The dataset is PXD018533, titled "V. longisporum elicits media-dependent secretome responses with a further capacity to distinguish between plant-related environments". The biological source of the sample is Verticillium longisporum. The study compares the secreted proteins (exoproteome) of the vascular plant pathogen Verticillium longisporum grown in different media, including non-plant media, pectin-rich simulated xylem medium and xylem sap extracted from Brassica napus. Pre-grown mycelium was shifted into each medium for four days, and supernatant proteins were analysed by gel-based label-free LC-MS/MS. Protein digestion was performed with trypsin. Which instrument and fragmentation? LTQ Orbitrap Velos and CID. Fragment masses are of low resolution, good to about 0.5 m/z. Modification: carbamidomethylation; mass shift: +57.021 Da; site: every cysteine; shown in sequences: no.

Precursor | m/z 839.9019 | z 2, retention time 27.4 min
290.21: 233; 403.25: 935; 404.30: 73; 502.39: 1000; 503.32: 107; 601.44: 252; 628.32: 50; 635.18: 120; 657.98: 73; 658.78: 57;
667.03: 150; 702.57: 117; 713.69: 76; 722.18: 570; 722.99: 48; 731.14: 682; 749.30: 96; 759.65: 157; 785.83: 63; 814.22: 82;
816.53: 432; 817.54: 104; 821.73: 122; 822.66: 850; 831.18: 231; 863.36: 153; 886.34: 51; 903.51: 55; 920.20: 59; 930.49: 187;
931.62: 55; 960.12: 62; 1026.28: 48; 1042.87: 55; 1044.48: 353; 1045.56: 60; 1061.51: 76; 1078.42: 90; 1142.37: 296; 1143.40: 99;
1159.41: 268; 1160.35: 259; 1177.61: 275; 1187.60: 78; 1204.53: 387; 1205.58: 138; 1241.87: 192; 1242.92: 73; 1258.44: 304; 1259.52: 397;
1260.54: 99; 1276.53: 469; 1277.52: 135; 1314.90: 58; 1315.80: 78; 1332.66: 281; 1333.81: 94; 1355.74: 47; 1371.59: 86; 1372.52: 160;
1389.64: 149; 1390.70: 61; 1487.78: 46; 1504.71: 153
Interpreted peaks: 290.21 [y2 +DR] | 403.25 [y3 +L] | 502.39 [y4 +V] | 601.44 [y5 +V] | 702.57 [y6 +T] | 759.65 [y7 +G] | 816.53 [y8 +G] | 930.49 [y9 +N] | 1044.48 [y10 +N] | 1204.53 [y11 +C] | 1332.66 [y12 +Q] | 667.03 [y12^2+] | 731.14 [y13^2+ +Q] | 635.18 [b5] | 749.30 [b6 +N] | 863.36 [b7 +N] | 920.20 [b8 +G] | 1078.42 [b10 +GT] | 1177.61 [b11 +V] | 1276.53 [b12 +V] | 1389.64 [b13 +L] | 1504.71 [b14 +D] | 1187.60 [y11-17] | 1315.80 [y12-17] | 657.98 [y12-18^2+] | 903.51 [b8-17] | 1061.51 [b10-17] | 1159.41 [b11-18] | 1258.44 [b12-18] | 1259.52 [b12-17] | 1371.59 [b13-18] | 1372.52 [b13-17] | 1487.78 [b14-17] | 831.18 [precursor-18^2+] | 404.30 [y3 iso1] | 503.32 [y4 iso1] | 817.54 [y8 iso1] | 931.62 [y9 iso1] | 1045.56 [y10 iso1] | 1205.58 [y11 iso1] | 1260.54 [b12-17 iso1] | 1277.52 [b12 iso1] | 1333.81 [y12 iso1] | 1390.70 [b13 iso1]
Top candidate: AFQQCNNGGTVVLDR
Confidence: very strong
Molecular formula: C69H111N23O24S | Calculated mass: 1677.7893 Da | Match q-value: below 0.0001 | Order not shown by the fragments: A1-F2